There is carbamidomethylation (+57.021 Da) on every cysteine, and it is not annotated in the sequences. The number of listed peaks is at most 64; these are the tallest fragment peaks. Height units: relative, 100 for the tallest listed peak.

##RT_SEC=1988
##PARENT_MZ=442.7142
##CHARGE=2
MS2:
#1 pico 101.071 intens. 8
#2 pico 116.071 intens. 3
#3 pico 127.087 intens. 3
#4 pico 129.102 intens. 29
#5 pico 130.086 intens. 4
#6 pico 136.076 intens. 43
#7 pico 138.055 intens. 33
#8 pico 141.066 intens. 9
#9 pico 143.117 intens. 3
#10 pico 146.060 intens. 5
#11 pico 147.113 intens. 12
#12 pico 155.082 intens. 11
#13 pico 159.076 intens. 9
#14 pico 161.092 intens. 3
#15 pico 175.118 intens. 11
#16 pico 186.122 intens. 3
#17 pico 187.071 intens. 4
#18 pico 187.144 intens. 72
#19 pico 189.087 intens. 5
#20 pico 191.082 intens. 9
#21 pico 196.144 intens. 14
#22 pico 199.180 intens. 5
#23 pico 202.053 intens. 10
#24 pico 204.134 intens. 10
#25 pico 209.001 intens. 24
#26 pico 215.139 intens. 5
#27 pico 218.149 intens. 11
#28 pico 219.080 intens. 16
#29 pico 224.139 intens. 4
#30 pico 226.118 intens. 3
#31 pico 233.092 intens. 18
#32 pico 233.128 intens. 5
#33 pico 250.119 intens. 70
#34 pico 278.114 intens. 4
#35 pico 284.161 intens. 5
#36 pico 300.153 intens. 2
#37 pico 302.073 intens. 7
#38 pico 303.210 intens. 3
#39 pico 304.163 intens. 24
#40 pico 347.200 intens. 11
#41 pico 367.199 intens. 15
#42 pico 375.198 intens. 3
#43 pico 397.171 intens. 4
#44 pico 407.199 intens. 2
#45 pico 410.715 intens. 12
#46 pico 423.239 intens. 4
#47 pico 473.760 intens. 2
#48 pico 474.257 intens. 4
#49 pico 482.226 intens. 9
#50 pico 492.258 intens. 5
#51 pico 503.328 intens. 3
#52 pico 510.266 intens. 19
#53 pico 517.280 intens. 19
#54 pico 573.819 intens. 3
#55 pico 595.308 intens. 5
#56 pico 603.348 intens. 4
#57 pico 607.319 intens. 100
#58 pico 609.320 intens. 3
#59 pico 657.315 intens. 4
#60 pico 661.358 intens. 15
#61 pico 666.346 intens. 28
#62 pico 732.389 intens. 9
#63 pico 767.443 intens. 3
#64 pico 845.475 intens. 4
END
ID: AM(ox)ALDYGK (confidence 99%)
Molecular formula: C38H61N9O13S; Calculated monoisotopic mass: 883.4110 Da; Mass error: +3.3 ppm; Intensity explained: 25%; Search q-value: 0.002; Species: Liquorilactobacillus hordei
Matched peaks: {"y1-H2O": 129.102, "y1-NH3": 130.086, "imm(Y)": 136.076, "y1": 147.113, "b2-CH4SO": 155.082, "y2-H2O": 186.122, "y2": 204.134, "b2": 219.080, "b3-CH4SO": 226.118, "y3": 367.199, "y7-CH4SO++": 375.198, "y7++": 407.199, "precursor-CH4SO++": 410.715, "y4": 482.226, "y5": 595.308, "y6": 666.346}

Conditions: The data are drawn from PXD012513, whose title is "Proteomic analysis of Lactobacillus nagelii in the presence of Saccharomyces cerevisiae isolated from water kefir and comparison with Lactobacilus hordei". Cultures TCA-precipitated, acetone washed, urea lysis with glass-bead disruption, DTT reduction, chloroacetamide alkylation, trypsin digestion, C18 desalting; nanoLC C18 120 min gradient on Q Exactive HF, data-dependent HCD, label-free. Sample details: organism: Liquorilactobacillus hordei; strain: TMW 1.1822; material: whole culture cells; treatment: none (single culture); time: 10 hour; medium: water kefir medium. Digested with trypsin. Spectra from Q Exactive HF, fragmentation method HCD.